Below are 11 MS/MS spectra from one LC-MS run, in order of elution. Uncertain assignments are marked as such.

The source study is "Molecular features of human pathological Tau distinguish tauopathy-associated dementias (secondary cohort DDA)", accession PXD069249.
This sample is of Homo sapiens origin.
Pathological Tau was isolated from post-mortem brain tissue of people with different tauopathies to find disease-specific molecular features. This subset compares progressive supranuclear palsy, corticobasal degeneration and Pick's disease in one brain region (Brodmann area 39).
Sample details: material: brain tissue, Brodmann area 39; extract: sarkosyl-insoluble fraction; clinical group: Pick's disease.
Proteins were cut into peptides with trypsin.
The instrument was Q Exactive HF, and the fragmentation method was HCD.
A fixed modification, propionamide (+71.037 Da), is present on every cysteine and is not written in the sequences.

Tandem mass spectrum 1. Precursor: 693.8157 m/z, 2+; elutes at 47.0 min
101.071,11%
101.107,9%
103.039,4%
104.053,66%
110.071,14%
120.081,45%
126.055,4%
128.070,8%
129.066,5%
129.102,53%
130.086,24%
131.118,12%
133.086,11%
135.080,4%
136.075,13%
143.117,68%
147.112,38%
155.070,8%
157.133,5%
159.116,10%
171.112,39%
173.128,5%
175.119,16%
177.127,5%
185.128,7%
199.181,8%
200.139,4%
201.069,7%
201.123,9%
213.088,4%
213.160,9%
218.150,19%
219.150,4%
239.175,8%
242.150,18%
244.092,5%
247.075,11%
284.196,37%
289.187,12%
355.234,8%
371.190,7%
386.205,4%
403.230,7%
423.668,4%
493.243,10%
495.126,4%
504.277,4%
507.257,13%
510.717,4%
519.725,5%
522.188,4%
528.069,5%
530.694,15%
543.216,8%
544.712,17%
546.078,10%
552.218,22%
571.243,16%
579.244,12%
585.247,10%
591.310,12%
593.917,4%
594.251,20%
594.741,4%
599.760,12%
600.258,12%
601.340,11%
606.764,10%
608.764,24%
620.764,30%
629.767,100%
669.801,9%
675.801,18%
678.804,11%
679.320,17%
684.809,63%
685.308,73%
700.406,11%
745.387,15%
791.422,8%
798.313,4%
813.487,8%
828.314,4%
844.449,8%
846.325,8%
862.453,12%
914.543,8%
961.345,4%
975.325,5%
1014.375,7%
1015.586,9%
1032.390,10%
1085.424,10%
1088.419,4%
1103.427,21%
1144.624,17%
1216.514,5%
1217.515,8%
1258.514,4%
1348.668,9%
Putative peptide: GILAADESVGSMAK plus a calcium ion in place of two protons (+37.947 Da), site not determined
Confidence: 0.90
Organism: Homo sapiens
Labelled peaks:
101.107  imm K
104.053  imm M
129.102  y1-H2O
130.086  y1-NH3
143.117  a2
147.112  y1
157.133  internal LA-CO
171.112  b2
185.128  internal LA
200.139  y2-H2O
201.123  y2-NH3
218.150  y2
284.196  b3
355.234  b4
371.190  internal LAAD
423.668  y8++
493.243  y5
543.216  y11-H2O++
552.218  y11++
599.760  y12-H2O++
600.258  y12-H2O++ 13C
608.764  y12++
684.809  prec-H2O++
685.308  prec-NH3++
828.314  y8-H2O
846.325  y8
961.345  y9
1014.375  y10-H2O
1032.390  y10
1085.424  y11-H2O
1103.427  y11
1216.514  y12

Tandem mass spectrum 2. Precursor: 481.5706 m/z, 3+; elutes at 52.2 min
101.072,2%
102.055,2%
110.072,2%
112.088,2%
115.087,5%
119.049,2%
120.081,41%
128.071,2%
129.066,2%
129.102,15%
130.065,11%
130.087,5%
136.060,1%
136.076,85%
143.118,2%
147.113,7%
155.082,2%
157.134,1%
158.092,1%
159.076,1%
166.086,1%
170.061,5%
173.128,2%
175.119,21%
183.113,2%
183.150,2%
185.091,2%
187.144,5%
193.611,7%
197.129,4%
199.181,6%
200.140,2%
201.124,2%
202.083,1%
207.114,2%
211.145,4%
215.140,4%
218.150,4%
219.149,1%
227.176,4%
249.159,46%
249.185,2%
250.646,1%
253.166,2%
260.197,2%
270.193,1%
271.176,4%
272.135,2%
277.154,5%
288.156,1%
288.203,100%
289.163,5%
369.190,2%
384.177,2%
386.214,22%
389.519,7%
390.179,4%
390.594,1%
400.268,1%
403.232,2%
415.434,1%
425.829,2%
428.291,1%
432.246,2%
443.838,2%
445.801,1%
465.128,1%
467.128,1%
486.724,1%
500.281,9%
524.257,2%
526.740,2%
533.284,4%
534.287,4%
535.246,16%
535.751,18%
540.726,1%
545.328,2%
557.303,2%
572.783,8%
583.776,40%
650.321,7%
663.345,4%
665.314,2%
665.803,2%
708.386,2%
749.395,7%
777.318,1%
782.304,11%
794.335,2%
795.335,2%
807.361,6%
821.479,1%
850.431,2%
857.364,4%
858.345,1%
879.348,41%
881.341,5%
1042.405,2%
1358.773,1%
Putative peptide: LYPPSAEYPDLR with a sodium ion in place of a proton (+21.982 Da); the site is not settled
Confidence: 0.90
Organism: Homo sapiens
Labelled peaks:
112.088  imm R-NH3
136.076  imm Y
158.092  y1-NH3
159.076  internal SA
175.119  y1
185.091  internal PS
249.159  a2
250.646  y4++
270.193  y2-H2O
271.176  y2-NH3
277.154  b2
288.203  y2
389.519  y10+++
403.232  y3
486.724  y8++
500.281  y4
526.740  y9-NH3++
535.246  y9++
535.751  y9++ 13C
583.776  y10++
663.345  y5
665.314  y11++

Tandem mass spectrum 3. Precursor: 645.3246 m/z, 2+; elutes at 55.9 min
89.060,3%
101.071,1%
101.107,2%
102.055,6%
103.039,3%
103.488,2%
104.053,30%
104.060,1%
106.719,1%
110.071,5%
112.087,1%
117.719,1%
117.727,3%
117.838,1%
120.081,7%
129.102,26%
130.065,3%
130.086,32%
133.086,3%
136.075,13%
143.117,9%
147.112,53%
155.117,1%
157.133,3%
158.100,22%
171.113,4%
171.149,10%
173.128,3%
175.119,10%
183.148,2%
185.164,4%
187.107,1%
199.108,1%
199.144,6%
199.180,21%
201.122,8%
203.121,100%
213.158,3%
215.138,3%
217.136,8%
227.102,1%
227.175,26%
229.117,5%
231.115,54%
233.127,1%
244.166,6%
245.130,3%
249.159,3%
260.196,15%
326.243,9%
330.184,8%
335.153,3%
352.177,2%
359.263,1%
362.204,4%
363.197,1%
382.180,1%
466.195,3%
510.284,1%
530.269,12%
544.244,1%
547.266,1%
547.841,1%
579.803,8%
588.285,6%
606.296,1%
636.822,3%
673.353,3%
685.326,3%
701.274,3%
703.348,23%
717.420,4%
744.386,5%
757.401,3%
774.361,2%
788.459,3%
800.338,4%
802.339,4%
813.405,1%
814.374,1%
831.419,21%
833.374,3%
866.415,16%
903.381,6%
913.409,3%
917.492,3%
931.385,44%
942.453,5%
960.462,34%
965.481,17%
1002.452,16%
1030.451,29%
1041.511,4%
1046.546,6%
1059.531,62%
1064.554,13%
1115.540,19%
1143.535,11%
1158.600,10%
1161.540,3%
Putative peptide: MVVESAYEVIK + a sodium ion in place of a proton (+21.982 Da) (site open)
Confidence: 0.90
Organism: Homo sapiens
Labelled peaks:
101.107  imm K
102.055  imm E
104.053  imm M
129.102  y1-H2O
130.086  y1-NH3
136.075  imm Y
147.112  y1
171.149  internal VV-CO
185.164  internal VI-CO
199.144  internal VV
201.122  internal VE-CO
203.121  a2
213.158  internal VI
229.117  internal VE
231.115  b2
260.196  y2
330.184  b3
359.263  y3
510.284  y4
530.269  y9++
579.803  y10++
673.353  y5
744.386  y6
813.405  y7-H2O
831.419  y7
903.381  a8
931.385  b8
942.453  y8-H2O
960.462  y8
1002.452  a9
1030.451  b9
1041.511  y9-H2O
1059.531  y9
1115.540  a10
1143.535  b10
1158.600  y10

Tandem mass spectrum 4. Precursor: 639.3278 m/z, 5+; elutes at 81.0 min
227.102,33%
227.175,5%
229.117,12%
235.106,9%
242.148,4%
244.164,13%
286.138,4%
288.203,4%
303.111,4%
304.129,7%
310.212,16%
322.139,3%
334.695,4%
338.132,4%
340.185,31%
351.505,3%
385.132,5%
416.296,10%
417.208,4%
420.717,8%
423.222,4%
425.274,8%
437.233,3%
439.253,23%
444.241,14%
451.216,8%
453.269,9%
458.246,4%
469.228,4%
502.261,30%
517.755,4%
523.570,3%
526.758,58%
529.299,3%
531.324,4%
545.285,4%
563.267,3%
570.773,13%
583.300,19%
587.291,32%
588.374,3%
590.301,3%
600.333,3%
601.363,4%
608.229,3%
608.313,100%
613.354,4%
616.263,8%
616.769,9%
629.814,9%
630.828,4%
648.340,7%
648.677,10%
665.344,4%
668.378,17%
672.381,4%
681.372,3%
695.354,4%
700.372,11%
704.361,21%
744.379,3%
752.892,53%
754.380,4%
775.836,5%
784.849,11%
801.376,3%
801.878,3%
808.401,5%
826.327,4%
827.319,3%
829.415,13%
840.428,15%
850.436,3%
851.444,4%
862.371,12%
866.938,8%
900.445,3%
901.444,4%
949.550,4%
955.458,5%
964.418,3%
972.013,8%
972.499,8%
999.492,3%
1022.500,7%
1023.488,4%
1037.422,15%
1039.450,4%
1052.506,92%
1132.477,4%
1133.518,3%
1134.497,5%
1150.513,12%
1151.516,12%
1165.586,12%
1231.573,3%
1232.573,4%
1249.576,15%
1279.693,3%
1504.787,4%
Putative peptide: YASICQQN(+0.98)GIVPIVEPEILPDGDHDLKR isolated at M+1
Confidence: 0.80
Also possible: none of these (confidence 0.20)
Labelled peaks:
227.102  internal EP
227.175  internal IL
229.117  internal VE
235.106  b2
286.138  internal N(+0.98)GI
303.111  internal CQ
304.129  b3-H2O
310.212  internal IVP
322.139  b3
334.695  y5++
340.185  internal PEI
351.505  y9+++
385.132  internal PDGD
416.296  y3
417.208  b4-H2O
420.717  y7++
439.253  internal PIVE
453.269  internal PEIL
469.228  y8-H2O++
502.261  y13+++
517.755  y9-H2O++
526.758  y9++
531.324  y4
545.285  y14+++
583.300  y10++
630.828  y11-H2O++
648.340  y17+++
648.677  y17+++ 13C
665.344  internal PIVEPE
668.378  y5
681.372  y18+++
695.354  y12-H2O++
704.361  y12++
744.379  y13-NH3++
752.892  y13++
808.401  y14-H2O++
840.428  y7
866.938  y15++
955.458  y8
972.013  y17++
1037.422  b9
1052.506  y9
1150.513  b10
1151.516  b10 13C
1165.586  y10
1231.573  b11-H2O
1232.573  b11-NH3
1249.576  b11
1504.787  y13

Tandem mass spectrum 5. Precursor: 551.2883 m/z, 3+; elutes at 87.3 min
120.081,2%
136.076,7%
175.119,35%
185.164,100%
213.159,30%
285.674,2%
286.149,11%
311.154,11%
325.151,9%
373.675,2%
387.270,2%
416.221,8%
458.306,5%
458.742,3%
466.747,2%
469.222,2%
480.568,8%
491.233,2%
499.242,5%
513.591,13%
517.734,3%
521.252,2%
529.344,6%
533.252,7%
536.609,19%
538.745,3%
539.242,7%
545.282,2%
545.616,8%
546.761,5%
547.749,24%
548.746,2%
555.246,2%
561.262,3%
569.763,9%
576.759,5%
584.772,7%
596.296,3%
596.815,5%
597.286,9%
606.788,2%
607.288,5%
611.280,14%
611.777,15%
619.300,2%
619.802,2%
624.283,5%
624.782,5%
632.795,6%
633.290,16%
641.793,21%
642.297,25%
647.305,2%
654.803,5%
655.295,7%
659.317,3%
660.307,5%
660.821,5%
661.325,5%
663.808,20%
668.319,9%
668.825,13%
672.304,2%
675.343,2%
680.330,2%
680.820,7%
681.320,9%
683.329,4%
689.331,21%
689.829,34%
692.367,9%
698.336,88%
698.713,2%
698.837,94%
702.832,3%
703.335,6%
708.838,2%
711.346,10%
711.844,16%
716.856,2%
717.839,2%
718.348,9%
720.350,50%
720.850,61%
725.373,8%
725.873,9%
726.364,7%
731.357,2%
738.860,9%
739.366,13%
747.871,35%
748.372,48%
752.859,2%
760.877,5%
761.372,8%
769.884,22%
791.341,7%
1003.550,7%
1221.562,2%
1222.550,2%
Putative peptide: no confident match

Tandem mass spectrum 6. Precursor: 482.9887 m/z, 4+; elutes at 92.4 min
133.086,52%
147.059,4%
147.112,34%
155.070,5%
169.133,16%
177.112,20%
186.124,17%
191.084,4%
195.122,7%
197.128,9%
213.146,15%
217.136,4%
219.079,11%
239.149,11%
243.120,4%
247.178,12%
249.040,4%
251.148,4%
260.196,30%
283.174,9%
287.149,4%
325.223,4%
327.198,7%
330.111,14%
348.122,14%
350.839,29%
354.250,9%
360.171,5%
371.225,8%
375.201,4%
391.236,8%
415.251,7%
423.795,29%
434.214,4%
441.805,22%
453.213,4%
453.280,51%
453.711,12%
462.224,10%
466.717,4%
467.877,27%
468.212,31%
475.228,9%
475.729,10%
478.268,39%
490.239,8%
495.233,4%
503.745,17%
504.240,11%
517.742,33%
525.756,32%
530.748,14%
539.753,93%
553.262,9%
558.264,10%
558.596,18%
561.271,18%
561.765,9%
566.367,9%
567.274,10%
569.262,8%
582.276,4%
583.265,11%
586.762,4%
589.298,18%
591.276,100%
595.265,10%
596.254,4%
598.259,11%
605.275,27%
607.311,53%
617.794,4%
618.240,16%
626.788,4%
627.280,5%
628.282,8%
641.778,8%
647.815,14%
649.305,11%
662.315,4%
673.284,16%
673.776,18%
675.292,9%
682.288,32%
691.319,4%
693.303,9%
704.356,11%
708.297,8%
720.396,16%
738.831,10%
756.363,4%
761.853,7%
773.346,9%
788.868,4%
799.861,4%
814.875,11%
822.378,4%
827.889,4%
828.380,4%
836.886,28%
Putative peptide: unidentified

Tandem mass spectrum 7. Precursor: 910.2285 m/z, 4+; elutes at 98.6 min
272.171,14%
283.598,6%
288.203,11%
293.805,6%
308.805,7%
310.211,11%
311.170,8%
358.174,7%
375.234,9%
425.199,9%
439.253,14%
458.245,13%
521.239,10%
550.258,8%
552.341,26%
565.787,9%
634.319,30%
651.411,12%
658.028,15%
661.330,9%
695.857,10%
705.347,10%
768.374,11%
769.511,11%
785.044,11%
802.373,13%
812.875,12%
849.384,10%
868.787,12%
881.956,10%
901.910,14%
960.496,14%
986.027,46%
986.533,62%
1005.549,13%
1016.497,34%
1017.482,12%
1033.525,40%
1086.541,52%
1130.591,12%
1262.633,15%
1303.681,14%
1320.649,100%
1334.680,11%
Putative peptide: QCIVAHPVNPPYYIPLVELVPHPETAPTTVDR isolated at M+1
Confidence: 0.60
Also possible: none of these (confidence 0.40)
Labelled peaks:
310.211  internal PLV
311.170  internal PVN
358.174  internal PPY
439.253  internal PLVE
458.245  internal CIVA
521.239  internal PPYY
552.341  internal PLVEL
565.787  b10++
634.319  internal PPYYI
695.857  b12++
705.347  b6-H2O
768.374  b13-H2O++
868.787  y23+++
986.027  y18++
986.533  y18++ 13C
1016.497  b9-NH3
1033.525  b9
1086.541  y10
1130.591  b10
1320.649  y12

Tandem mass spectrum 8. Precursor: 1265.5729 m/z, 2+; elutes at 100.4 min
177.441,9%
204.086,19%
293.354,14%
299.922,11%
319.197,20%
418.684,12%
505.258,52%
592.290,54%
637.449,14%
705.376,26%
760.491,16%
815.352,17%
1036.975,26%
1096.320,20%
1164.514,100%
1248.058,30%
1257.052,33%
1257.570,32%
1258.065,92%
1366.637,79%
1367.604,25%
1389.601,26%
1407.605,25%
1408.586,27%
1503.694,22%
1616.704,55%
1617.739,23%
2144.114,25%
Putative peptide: AEGSDVANAVLDGADCIMLSGETAK with a sodium ion in place of a proton (+21.982 Da); the site is not settled
Confidence: 0.40
Also possible: none of these (confidence 0.60)
Labelled peaks:
319.197  y3
505.258  y5
592.290  y6
705.376  y7
815.352  b9
1164.514  b12
1257.052  prec-NH3++
1366.637  y13
1389.601  b15-H2O
1407.605  b15
1616.704  y15

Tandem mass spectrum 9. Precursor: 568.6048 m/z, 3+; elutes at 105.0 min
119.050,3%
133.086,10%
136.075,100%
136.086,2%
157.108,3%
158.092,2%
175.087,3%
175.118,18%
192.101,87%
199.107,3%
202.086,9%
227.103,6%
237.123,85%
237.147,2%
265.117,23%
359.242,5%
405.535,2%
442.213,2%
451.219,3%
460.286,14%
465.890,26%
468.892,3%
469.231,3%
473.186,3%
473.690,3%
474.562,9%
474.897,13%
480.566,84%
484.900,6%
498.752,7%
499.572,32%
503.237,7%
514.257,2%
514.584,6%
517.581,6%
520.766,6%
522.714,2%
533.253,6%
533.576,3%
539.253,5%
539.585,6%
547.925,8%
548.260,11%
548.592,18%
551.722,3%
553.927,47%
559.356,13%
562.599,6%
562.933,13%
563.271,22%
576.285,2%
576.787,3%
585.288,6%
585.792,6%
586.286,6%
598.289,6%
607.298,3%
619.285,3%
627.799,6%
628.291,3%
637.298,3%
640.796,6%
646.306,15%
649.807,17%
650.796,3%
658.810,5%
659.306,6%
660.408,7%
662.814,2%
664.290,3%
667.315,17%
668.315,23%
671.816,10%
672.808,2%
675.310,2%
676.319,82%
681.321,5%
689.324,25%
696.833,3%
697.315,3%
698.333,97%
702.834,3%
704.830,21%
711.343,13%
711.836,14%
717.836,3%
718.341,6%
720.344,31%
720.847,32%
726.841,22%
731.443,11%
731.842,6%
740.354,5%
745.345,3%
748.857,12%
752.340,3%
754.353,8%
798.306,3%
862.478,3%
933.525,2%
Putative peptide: YTPEEIAMATVTALR, carrying a calcium ion in place of two protons (+37.947 Da) at an undetermined site
Confidence: 0.90
Organism: Homo sapiens
Labelled peaks:
136.075  imm Y
157.108  y1-H2O
158.092  y1-NH3
175.118  y1
237.123  a2
265.117  b2
359.242  y3
460.286  y4
480.566  y13+++
559.356  y5
562.599  prec-H2O+++
562.933  prec-NH3+++
563.271  prec-NH3+++ 13C
598.289  y11-H2O++
607.298  y11++
660.408  y6
662.814  y12-H2O++
671.816  y12++
711.343  y13-H2O++
711.836  y13-NH3++
720.344  y13++
720.847  y13++ 13C
731.443  y7
862.478  y8
933.525  y9

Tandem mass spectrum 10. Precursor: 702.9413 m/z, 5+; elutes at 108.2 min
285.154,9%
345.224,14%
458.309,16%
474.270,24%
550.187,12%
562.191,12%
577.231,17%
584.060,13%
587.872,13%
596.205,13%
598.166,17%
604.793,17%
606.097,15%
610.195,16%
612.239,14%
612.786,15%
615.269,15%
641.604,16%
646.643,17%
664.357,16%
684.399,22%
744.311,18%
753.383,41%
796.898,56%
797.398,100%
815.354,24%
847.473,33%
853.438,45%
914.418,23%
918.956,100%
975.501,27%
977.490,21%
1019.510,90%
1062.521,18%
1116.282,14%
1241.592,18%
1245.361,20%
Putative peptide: AEGSDVANAVLDGADCIMLSGETAKGDYPLEAVR isolated at M+2
Confidence: 0.90
Organism: Homo sapiens; Order taken from the database: A1-N8, D12-D15, G21-K25, G26-D27, P29-L30, A32-R34
Labelled peaks:
285.154  internal VAN
345.224  y3
474.270  y4
684.399  y6
744.311  b8
753.383  y14++
796.898  y15++
797.398  y15++ 13C
815.354  b9
847.473  y7
853.438  y16++
914.418  b10
918.956  y17++
975.501  y18++
1019.510  y9
1062.521  y19++
1241.592  y23++

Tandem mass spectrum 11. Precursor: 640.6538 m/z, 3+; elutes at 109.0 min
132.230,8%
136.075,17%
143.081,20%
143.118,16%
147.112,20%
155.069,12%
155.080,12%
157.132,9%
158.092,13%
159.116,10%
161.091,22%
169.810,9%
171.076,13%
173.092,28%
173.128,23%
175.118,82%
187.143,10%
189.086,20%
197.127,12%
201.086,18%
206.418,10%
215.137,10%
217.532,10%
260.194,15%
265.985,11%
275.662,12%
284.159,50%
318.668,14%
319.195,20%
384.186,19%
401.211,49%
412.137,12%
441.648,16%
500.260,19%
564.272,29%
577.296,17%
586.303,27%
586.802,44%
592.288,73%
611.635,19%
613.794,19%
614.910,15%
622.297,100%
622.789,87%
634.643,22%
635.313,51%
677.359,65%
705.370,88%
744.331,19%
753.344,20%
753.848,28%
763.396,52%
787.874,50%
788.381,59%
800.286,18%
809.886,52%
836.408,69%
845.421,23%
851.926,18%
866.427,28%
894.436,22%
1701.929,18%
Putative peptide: STLINSLFLTDLYPER with a calcium ion in place of two protons (+37.947 Da) (unlocalised)
Confidence: 0.40
Also possible: none of these (confidence 0.60)
Labelled peaks:
136.075  imm Y
158.092  y1-NH3
161.091  a2
171.076  b2-H2O
175.118  y1
189.086  b2
284.159  b3-H2O
384.186  y3-NH3
401.211  y3
564.272  y4
611.635  y15+++
634.643  prec-H2O+++
677.359  y5
753.344  y12++
753.848  y12++ 13C
809.886  y13++
866.427  y14++